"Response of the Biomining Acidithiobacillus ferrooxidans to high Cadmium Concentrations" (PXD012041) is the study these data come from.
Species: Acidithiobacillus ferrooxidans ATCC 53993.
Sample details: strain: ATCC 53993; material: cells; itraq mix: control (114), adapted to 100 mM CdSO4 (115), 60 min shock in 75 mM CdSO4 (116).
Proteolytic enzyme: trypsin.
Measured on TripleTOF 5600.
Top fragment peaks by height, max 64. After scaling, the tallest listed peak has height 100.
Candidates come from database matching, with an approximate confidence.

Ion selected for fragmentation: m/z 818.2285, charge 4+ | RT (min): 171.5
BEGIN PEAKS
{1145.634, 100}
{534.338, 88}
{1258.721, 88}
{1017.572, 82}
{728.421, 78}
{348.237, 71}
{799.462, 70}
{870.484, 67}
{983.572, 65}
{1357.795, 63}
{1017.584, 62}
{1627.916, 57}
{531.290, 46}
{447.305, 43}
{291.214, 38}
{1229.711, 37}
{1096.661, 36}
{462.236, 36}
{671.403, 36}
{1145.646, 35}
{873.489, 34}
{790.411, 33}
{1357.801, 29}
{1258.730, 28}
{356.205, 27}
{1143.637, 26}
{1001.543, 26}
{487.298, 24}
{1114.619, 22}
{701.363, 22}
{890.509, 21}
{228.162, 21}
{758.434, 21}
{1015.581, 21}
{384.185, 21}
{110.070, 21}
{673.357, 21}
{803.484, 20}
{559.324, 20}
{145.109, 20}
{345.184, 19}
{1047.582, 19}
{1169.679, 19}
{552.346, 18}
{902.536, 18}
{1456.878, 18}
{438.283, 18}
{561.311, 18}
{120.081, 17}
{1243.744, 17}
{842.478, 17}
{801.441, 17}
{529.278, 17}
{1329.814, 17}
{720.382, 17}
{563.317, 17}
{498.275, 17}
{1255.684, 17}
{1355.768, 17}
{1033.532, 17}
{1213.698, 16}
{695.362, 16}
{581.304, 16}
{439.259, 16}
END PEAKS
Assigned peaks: 291.214 [y1]; 348.237 [y2]; 447.305 [y3]; 534.338 [y4]; 671.403 [y5]; 728.421 [y6]; 799.462 [y7]; 870.484 [y8]; 983.572 [y9]; 1096.661 [y10]; 1243.744 [y11]; 531.290 [b4]; 803.484 [b5]; 1017.584 [b7]; 1145.646 [b8]; 1258.721 [b9]; 1357.795 [b10]; 1456.878 [b11]; 1627.916 [b14]; 356.205 [y6-NH3²⁺]; 487.298 [internal-DK[iTRAQ4plex]V]; 110.070 [immonium H]; 120.081 [immonium F]; 145.109 [whole tag]
Proposed sequence: [iTRAQ4plex]-SLADK[iTRAQ4plex]VDQLVVGGGIANTFILAAGHSVGK[iTRAQ4plex]
Probability correct: 99%
Modified residues: an iTRAQ 4-plex tag on the N-terminus, an iTRAQ 4-plex tag on K5 and an iTRAQ 4-plex tag on K29 | Elemental formula: C138[13C]9H245N38[15N]3O42 | Calculated mass: 3268.8509 Da | Precursor error: +10.4 ppm | Backbone bonds with an ion: 19 of 28 | Species: Acidithiobacillus ferrooxidans | Precursor neutral mass: 3268.885 Da